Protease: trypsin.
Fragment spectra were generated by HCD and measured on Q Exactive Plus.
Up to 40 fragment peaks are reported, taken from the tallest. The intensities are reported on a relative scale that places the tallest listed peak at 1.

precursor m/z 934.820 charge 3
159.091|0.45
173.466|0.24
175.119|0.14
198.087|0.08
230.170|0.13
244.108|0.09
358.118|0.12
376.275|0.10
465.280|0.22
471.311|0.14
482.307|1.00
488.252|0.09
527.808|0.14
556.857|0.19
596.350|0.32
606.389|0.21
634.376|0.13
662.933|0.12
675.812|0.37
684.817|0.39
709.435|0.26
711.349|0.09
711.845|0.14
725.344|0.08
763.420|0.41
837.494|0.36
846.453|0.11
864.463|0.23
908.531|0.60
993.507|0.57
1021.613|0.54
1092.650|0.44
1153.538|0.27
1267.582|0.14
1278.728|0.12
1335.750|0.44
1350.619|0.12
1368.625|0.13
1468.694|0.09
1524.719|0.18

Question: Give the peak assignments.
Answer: 175.119 [y1 +R], 482.307 [y4 +PPL], 596.350 [y5 +N], 709.435 [y6 +L], 837.494 [y7 +Q], 908.531 [y8 +A], 1021.613 [y9 +L], 1092.650 [y10 +A], 1278.728 [y11 +W], 1335.750 [y12 +G], 471.311 [b2 +[TMT6plex]-LQ], 634.376 [b3 +Y], 763.420 [b4 +E], 864.463 [b5 +T], 993.507 [b6 +E], 1153.538 [b7 +C[Carbamidomethyl]], 1267.582 [b8 +N], 1368.625 [b9 +T], 1524.719 [b11 +VG], 465.280 [y4-17], 846.453 [b5-18], 1350.619 [b9-18], 244.108 [int(GW)], 159.091 [imm W], 230.170 [tag ion]

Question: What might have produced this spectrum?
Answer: {"[TMT6plex]-LQYETEC[Carbamidomethyl]NTVGWALAQLNPPLR": 0.99}

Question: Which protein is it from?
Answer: DUF8032 domain-containing protein (CTHT_0013980, G0S1L0, Chaetomium thermophilum), residues 340 to 361.

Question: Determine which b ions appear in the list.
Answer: b2, b3, b4, b5, b6, b7, b8, b9 and b11.

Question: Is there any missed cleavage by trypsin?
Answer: No missed sites.

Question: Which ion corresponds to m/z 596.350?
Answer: The ion y5 gives the peak at m/z 596.350; it corresponds to the last 5 residues (NPPLR), charge 1+.